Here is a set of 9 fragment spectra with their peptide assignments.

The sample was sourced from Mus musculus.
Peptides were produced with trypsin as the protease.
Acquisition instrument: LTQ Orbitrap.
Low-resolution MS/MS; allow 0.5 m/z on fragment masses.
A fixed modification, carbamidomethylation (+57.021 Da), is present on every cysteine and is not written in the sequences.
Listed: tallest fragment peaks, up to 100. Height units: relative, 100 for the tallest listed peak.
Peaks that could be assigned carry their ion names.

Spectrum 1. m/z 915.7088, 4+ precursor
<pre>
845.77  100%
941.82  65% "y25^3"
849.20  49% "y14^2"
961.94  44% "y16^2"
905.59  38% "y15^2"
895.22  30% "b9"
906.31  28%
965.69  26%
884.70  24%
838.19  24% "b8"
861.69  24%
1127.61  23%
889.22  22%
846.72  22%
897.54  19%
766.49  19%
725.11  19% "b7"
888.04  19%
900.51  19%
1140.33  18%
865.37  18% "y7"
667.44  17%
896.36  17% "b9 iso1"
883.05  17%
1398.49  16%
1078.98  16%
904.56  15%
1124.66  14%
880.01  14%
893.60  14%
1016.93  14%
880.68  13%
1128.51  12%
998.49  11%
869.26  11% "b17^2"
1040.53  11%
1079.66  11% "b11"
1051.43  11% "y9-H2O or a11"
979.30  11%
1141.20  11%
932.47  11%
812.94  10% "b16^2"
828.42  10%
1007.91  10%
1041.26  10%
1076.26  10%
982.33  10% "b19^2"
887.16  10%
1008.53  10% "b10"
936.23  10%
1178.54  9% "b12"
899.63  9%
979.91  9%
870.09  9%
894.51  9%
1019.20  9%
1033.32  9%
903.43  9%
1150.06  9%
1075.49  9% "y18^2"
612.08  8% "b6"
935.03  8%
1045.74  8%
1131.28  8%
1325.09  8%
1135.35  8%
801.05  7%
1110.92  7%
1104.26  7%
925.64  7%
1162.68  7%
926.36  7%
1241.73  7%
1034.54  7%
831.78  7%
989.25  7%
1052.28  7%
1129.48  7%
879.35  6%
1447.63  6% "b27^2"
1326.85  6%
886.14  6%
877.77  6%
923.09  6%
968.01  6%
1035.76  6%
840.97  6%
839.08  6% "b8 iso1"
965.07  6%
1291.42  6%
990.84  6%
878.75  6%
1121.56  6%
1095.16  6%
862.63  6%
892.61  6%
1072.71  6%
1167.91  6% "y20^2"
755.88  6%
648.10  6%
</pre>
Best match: (+42.01)-AQADIALIGLAVM(+15.99)GQNLILNM(+15.99)NDHGFVVCAFNR
Estimated confidence: very high
Could also be: none close

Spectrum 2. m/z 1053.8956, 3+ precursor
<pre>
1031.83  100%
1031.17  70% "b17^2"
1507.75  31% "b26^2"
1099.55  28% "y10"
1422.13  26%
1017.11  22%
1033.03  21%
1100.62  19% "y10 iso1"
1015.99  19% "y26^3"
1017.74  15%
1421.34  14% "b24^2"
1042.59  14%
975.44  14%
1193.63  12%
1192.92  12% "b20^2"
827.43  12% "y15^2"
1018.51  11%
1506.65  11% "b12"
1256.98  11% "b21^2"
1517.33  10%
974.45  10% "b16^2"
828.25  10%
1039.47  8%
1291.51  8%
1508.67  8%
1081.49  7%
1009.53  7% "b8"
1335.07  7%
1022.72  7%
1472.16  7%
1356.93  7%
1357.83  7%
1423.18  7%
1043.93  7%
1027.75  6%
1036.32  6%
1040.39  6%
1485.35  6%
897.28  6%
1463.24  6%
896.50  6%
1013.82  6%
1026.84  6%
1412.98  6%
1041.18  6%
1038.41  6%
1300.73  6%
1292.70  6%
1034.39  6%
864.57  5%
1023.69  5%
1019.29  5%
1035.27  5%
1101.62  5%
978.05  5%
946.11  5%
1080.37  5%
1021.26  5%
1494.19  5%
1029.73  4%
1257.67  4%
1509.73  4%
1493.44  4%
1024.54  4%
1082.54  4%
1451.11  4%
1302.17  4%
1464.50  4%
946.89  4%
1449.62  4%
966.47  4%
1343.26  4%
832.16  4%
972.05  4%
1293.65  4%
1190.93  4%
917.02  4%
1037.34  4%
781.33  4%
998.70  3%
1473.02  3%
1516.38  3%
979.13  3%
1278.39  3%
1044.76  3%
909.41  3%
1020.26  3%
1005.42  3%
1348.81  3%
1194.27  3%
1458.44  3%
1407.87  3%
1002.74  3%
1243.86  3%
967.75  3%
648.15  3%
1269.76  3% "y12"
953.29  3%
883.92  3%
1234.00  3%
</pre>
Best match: DITYFIQQLLRDREVGIPPEQSLETAK
Estimated confidence: very high
Could also be: none close

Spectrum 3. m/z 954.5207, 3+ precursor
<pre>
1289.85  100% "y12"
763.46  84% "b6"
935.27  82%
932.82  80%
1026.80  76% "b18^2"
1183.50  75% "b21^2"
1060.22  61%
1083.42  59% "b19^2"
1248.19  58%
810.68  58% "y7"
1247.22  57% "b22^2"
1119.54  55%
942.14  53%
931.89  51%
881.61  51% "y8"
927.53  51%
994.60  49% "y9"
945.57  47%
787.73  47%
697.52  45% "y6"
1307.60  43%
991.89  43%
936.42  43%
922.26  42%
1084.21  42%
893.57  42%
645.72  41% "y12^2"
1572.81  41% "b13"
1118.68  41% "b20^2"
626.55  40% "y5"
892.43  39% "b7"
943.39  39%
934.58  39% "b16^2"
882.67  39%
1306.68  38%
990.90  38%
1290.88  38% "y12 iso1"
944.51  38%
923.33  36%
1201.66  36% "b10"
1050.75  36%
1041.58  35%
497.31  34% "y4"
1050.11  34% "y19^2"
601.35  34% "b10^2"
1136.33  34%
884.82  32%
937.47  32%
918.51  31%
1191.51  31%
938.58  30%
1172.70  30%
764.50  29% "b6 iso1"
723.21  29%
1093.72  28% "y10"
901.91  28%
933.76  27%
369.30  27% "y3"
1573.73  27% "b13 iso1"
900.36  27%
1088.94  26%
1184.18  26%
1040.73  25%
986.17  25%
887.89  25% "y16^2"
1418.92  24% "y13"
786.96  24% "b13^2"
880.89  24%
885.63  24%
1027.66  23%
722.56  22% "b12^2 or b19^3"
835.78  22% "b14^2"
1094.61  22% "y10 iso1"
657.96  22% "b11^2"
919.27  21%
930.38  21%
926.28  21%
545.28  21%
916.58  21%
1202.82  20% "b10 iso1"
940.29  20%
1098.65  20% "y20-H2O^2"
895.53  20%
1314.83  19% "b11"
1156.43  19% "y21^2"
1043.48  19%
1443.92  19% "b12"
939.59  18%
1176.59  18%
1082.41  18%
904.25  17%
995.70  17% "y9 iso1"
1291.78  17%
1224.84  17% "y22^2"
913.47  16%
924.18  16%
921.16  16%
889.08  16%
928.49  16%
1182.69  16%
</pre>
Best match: AWRHPDEPVLLEEPVVLALAEKHGR
Estimated confidence: very high
Could also be: none close

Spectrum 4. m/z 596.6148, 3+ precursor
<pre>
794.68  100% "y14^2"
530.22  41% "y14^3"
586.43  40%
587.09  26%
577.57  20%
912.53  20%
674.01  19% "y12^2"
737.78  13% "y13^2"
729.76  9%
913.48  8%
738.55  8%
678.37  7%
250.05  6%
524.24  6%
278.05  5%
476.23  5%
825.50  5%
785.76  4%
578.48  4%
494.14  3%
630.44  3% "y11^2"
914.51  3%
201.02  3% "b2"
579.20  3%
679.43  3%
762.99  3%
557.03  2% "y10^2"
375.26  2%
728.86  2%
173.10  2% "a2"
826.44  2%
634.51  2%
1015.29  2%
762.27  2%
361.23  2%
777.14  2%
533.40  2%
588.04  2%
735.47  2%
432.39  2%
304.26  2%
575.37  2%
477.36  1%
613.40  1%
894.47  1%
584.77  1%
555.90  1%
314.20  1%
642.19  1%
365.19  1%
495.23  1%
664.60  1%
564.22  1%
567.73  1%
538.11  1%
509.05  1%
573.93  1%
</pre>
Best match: SILQSM(+15.99)GM(+15.99)EDAFNKGK
Estimated confidence: high
Could also be: none close

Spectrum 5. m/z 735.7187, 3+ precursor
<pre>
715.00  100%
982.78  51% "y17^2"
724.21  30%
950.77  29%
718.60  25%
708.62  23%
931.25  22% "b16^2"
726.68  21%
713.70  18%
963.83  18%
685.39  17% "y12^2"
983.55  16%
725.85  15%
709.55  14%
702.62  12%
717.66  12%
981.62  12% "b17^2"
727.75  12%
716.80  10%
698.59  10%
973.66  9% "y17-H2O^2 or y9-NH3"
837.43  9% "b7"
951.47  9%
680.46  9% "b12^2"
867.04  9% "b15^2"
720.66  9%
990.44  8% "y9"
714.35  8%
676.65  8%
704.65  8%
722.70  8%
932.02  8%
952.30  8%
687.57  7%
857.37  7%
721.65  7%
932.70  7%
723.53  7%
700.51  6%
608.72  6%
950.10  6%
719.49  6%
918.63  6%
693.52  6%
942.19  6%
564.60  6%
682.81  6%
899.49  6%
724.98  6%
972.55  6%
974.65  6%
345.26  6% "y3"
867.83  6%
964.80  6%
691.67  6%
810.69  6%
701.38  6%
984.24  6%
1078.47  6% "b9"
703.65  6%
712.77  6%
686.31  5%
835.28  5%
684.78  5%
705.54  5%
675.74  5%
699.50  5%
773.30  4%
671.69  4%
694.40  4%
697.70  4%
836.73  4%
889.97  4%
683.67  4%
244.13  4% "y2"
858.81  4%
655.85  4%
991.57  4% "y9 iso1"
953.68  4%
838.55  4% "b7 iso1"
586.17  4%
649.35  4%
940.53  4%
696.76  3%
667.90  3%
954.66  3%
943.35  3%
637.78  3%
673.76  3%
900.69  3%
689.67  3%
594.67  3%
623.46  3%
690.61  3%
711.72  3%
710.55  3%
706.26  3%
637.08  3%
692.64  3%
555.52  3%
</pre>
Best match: LKGEM(+15.99)M(+15.99)DLQHGSLFLKTPK
Estimated confidence: very high
Could also be: none close

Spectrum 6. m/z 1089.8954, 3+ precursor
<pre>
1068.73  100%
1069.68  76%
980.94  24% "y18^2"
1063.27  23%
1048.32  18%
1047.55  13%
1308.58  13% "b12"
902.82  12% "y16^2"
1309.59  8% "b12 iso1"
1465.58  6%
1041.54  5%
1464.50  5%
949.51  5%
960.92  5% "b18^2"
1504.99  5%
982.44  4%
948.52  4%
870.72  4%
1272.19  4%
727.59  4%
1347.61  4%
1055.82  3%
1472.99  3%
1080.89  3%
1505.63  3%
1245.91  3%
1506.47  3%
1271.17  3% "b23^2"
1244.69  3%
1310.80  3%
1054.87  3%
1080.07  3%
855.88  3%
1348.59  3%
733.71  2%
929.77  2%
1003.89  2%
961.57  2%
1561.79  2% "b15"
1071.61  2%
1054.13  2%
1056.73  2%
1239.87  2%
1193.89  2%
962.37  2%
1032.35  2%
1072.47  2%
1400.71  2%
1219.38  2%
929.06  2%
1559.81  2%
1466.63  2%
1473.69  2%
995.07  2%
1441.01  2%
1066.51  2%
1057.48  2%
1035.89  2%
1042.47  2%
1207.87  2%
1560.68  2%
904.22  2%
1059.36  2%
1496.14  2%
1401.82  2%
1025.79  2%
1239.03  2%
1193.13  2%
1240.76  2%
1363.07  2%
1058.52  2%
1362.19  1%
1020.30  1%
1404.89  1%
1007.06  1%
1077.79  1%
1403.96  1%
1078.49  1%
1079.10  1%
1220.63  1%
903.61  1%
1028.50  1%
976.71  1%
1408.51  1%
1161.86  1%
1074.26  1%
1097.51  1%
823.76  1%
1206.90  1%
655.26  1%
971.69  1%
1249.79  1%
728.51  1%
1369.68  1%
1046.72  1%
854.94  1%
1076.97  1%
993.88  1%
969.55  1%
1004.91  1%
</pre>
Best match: SVVLM(+15.99)SHLGRPDGVPM(+15.99)PDKYSLEPVAAELK
Estimated confidence: very high
Could also be: none close

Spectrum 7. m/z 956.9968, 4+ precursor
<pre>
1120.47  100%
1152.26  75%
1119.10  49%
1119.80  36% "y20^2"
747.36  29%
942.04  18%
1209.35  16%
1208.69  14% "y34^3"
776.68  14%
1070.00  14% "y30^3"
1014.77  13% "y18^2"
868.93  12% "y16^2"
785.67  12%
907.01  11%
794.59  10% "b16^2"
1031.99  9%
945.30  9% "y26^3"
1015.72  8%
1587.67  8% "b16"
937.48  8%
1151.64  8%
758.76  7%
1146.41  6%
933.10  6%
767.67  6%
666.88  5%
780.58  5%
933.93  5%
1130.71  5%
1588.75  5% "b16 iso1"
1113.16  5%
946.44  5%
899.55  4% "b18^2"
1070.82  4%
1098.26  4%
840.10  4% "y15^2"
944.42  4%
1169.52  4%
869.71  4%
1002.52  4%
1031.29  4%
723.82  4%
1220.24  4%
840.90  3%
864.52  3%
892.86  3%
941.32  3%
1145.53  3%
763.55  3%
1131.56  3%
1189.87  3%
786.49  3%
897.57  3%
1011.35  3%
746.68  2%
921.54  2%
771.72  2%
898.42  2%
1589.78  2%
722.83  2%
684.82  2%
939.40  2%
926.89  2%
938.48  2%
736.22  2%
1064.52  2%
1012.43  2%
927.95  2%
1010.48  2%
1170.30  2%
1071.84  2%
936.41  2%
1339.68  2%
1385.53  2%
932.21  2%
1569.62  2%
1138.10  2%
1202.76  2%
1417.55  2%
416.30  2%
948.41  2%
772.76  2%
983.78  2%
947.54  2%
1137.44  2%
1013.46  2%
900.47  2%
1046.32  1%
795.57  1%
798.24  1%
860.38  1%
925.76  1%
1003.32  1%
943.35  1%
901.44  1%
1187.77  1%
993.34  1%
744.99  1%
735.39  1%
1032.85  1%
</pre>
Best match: TTGIVM(+15.99)DSGDGVTHTVPIYEGYALPHAILRLDLAGR
Estimated confidence: very high
Could also be: none close

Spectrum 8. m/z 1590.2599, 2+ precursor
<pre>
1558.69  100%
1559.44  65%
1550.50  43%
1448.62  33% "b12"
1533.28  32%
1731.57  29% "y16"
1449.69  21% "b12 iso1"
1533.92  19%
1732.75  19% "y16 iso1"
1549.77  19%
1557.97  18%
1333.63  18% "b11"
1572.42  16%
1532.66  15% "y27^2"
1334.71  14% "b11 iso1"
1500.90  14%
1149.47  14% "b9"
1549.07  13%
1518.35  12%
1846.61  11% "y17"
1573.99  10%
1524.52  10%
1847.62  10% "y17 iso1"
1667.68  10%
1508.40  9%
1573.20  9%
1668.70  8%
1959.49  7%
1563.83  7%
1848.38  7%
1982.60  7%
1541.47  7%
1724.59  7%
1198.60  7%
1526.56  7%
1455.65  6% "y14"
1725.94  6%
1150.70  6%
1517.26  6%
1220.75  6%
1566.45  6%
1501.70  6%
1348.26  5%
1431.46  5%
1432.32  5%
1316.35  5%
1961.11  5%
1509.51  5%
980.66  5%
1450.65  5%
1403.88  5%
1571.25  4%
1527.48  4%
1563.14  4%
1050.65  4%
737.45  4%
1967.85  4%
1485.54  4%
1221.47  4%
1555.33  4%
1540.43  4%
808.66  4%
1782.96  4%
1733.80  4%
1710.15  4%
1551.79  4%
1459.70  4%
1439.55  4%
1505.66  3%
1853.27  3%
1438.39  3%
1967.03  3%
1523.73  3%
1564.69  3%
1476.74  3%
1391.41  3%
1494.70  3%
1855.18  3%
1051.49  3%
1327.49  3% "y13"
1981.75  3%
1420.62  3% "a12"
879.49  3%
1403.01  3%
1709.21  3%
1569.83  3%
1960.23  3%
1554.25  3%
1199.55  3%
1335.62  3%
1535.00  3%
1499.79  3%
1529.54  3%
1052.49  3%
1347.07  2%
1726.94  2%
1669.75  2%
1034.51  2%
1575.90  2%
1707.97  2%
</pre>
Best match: DIKEKLCYVALDFEQEM(+15.99)ATAASSSSLEK
Estimated confidence: very high
Could also be: none close

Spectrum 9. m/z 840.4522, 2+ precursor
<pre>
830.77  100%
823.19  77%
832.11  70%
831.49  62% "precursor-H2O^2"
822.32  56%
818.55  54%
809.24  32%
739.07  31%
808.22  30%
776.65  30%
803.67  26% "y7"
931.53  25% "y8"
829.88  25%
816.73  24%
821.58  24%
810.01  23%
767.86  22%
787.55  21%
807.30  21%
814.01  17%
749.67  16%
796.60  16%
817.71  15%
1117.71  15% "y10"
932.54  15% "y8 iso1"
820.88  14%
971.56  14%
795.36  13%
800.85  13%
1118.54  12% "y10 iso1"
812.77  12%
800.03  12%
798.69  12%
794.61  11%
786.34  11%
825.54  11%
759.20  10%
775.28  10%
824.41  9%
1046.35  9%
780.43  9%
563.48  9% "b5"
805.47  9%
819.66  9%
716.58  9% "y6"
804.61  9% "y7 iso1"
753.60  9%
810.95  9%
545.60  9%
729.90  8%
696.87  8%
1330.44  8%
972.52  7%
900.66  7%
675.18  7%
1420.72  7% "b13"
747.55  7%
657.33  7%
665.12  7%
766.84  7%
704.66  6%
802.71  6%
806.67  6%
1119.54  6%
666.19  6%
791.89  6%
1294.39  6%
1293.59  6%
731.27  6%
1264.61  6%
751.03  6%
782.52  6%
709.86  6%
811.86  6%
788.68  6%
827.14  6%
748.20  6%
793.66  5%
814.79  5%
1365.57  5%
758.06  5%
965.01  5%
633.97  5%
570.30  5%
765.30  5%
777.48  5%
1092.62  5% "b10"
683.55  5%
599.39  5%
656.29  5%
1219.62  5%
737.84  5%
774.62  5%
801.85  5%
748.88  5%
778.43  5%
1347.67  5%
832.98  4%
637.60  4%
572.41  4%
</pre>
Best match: SVQTFADKSKQEALK
Estimated confidence: very high
Could also be: none close